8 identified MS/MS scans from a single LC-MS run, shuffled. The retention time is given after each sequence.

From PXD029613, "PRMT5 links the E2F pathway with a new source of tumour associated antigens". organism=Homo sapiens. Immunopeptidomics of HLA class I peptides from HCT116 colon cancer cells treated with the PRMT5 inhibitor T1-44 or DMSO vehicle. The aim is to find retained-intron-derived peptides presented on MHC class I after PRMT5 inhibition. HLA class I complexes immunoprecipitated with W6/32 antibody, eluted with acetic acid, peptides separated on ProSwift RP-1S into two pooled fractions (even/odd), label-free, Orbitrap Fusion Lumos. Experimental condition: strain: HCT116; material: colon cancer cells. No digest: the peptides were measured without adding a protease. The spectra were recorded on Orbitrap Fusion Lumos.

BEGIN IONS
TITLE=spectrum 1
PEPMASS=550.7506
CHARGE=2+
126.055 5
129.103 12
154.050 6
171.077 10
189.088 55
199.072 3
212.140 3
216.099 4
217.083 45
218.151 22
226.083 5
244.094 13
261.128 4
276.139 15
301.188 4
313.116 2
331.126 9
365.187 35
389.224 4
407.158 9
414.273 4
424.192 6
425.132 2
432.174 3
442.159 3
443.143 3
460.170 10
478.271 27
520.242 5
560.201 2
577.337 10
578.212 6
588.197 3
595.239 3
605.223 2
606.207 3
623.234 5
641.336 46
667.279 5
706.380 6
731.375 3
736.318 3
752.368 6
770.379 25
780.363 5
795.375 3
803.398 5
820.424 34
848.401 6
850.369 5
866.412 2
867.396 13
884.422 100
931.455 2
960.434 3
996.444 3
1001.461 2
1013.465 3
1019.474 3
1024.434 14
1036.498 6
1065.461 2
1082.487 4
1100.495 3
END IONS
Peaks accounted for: {"218.151": "y2 +KA", "365.187": "y3 +M[Oxidation]", "478.271": "y4 +I", "641.336": "y5 +Y", "770.379": "y6 +E", "884.422": "y7 +N", "1013.465": "y8 +E", "217.083": "b2 +SE", "331.126": "b3 +N", "460.170": "b4 +E", "623.234": "b5 +Y", "736.318": "b6 +I", "301.188": "y3-CH4SO", "414.273": "y4-CH4SO", "577.337": "y5-CH4SO", "706.380": "y6-CH4SO", "752.368": "y6-H2O", "820.424": "y7-CH4SO", "866.412": "y7-H2O", "867.396": "y7-NH3", "996.444": "y8-NH3", "199.072": "b2-H2O", "313.116": "b3-H2O", "442.159": "b4-H2O", "443.143": "b4-NH3", "605.223": "b5-H2O", "606.207": "b5-NH3", "189.088": "a2", "432.174": "a4", "595.239": "a5", "1100.495": "precursor", "216.099": "int EN-CO", "226.083": "int EN-H2O", "244.094": "int EN", "261.128": "int IM[Oxidation]", "276.139": "int M[Oxidation]K", "389.224": "int IM[Oxidation]K", "407.158": "int NEY", "424.192": "int YIM[Oxidation]", "520.242": "int NEYI"}
Rank 1: SENEYIM[Oxidation]KA 99%
tR = 35.3 min

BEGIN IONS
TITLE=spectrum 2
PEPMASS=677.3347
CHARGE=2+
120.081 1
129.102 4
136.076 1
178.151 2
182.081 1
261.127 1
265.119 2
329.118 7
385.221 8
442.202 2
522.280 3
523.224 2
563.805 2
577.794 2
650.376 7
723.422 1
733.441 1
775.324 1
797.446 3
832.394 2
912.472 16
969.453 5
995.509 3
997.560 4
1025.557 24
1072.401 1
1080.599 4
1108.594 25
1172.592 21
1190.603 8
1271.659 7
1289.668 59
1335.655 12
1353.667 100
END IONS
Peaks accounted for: {"182.081": "y1 +Y", "329.118": "y2 +M[Oxidation]", "442.202": "y3 +L", "832.394": "y6 +KFD", "969.453": "y7 +H", "385.221": "b3 +RLD", "522.280": "b4 +H", "650.376": "b5 +K", "797.446": "b6 +F", "912.472": "b7 +D", "1025.557": "b8 +L", "1172.592": "b9 +M[Oxidation]", "265.119": "y2-CH4SO", "1108.594": "b9-CH4SO", "577.794": "b9-H2O++", "997.560": "a8", "1353.667": "precursor", "523.224": "int FDLM[Oxidation]", "120.081": "immonium F", "136.076": "immonium Y"}
Rank 1: RLDHKFDLM[Oxidation]Y 99%
tR = 46.5 min

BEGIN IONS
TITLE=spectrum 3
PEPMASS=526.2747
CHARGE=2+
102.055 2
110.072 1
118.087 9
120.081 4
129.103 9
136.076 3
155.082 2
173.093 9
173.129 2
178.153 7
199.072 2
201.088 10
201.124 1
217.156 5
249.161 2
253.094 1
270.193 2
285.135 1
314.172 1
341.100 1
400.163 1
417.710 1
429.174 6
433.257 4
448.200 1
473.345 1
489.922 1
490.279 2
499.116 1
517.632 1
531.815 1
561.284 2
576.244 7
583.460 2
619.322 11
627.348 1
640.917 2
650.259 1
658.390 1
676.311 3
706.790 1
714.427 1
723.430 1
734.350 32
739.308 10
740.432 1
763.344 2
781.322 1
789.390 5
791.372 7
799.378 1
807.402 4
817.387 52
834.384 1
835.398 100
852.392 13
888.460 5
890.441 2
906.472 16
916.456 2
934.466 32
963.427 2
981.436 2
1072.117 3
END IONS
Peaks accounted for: {"118.087": "y1 +V", "217.156": "y2 +V", "270.193": "b2 +RL", "433.257": "b3 +Y", "490.279": "b4 +G", "619.322": "b5 +E", "734.350": "b6 +D", "835.398": "b7 +T", "934.466": "b8 +V", "817.387": "b7-H2O", "916.456": "b8-H2O", "807.402": "a7", "906.472": "a8", "173.129": "int TV-CO", "201.124": "int TV", "102.055": "immonium E", "136.076": "immonium Y"}
Rank 1: RLYGEDTVV 99%
tR = 49.7 min

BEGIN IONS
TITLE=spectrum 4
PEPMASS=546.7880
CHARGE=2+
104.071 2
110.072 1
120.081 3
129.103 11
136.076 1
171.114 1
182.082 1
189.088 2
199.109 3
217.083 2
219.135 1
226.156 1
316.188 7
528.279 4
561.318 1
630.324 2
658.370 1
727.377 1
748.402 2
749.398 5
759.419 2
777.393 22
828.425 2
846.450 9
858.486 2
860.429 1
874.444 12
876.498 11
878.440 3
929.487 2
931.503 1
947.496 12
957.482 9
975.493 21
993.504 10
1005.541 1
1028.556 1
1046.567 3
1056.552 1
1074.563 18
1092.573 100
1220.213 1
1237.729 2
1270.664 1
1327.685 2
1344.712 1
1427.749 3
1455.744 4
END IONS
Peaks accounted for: {"219.135": "y2 +TV", "316.188": "y3 +P", "748.402": "y6 +REF", "876.498": "y7 +K", "1005.541": "y8 +E", "217.083": "b2 +SE", "630.324": "b5 +KRE", "777.393": "b6 +F", "874.444": "b7 +P", "975.493": "b8 +T", "858.486": "y7-H2O", "957.482": "b8-H2O", "189.088": "a2", "749.398": "a6", "846.450": "a7", "947.496": "a8", "1092.573": "precursor", "561.318": "int KREF", "120.081": "immonium F"}
Rank 1: SEKREFPTV 99%
tR = 37.2 min

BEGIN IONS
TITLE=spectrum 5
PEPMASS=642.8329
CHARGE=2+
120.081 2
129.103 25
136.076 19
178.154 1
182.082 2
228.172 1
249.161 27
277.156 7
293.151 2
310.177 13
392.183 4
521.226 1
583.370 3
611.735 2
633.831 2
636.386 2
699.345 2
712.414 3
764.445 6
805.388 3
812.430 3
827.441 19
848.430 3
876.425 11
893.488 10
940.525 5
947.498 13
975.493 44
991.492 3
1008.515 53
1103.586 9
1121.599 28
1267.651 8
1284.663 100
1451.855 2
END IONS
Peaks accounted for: {"182.082": "y1 +Y", "310.177": "y2 +K", "636.386": "y5 +RAV", "764.445": "y6 +Q", "893.488": "y7 +E", "1008.515": "y8 +D", "1121.599": "y9 +L", "277.156": "b2 +YL", "392.183": "b3 +D", "521.226": "b4 +E", "805.388": "b6 +QR", "876.425": "b7 +A", "975.493": "b8 +V", "1103.586": "b9 +K", "293.151": "y2-NH3", "991.492": "y8-NH3", "249.161": "a2", "848.430": "a7", "947.498": "a8", "633.831": "precursor-H2O++", "1284.663": "precursor", "228.172": "int VK", "136.076": "immonium Y"}
Rank 1: YLDEQRAVKY 99%
tR = 40.1 min

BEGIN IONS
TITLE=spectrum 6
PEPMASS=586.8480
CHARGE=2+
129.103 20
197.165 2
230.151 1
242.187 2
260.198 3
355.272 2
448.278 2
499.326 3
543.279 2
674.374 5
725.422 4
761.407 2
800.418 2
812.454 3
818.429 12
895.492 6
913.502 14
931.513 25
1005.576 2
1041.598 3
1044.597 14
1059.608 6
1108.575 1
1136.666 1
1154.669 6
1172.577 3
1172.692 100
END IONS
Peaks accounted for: {"260.198": "y2 +KL", "448.278": "y4 +ST", "674.374": "y6 +PE", "761.407": "y7 +S", "818.429": "y8 +G", "931.513": "y9 +L", "1044.597": "y10 +L", "242.187": "b2 +KL", "355.272": "b3 +L", "499.326": "b5 +GS", "725.422": "b7 +PE", "812.454": "b8 +S", "913.502": "b9 +T", "1041.598": "b10 +K", "800.418": "y8-H2O", "895.492": "b9-H2O", "1172.692": "precursor", "230.151": "int TK", "543.279": "int PESTK"}
Rank 1: KLLGSPESTKL 99%
tR = 41.0 min

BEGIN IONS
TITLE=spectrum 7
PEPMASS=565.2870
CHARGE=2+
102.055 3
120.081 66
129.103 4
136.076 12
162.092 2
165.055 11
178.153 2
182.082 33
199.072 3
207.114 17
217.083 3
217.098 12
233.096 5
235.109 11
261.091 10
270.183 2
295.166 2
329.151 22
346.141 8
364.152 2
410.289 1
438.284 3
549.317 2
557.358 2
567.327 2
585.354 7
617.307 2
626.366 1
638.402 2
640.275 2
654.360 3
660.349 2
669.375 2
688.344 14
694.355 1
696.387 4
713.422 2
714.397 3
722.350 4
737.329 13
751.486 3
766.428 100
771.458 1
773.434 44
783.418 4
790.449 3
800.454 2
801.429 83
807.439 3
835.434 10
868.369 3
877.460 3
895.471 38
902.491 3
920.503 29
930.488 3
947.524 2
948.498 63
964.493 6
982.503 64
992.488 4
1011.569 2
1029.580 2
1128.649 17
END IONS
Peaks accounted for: {"182.082": "y1 +Y", "329.151": "y2 +F", "669.375": "y5 +RAI", "766.428": "y6 +P", "895.471": "y7 +E", "982.503": "y8 +S", "235.109": "b2 +FS", "364.152": "b3 +E", "617.307": "b5 +PR", "688.344": "b6 +A", "801.429": "b7 +I", "948.498": "b8 +F", "877.460": "y7-H2O", "964.493": "y8-H2O", "217.098": "b2-H2O", "346.141": "b3-H2O", "783.418": "b7-H2O", "930.488": "b8-H2O", "207.114": "a2", "660.349": "a6", "773.434": "a7", "920.503": "a8", "199.072": "int SE-H2O", "217.083": "int SE", "438.284": "int PRAI", "585.354": "int PRAIF", "102.055": "immonium E", "120.081": "immonium F", "136.076": "immonium Y"}
Rank 1: FSEPRAIFY 99%
tR = 63.9 min

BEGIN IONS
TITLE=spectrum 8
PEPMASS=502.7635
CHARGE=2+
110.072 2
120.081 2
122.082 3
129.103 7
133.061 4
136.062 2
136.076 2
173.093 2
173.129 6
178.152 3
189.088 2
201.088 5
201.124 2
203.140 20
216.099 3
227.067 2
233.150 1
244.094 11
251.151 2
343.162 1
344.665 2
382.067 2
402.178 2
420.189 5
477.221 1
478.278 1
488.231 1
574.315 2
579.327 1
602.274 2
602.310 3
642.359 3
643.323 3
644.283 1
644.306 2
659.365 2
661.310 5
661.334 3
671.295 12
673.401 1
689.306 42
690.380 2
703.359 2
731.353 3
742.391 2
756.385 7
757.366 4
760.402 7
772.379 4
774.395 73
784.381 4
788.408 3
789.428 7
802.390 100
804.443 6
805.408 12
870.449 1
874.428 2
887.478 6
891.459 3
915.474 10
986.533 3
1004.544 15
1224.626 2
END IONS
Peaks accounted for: {"203.140": "y2 +LA", "673.401": "y6", "804.443": "y7 +M", "201.088": "b2 +AE", "488.231": "b4 +MR", "602.274": "b5 +N", "689.306": "b6 +S", "802.390": "b7 +I", "915.474": "b8 +L", "671.295": "b6-H2O", "784.381": "b7-H2O", "173.093": "a2", "661.310": "a6", "774.395": "a7", "887.478": "a8", "173.129": "int SI-CO", "201.124": "int SI"}
Rank 1: AEMRNSILA 99%
tR = 44.6 min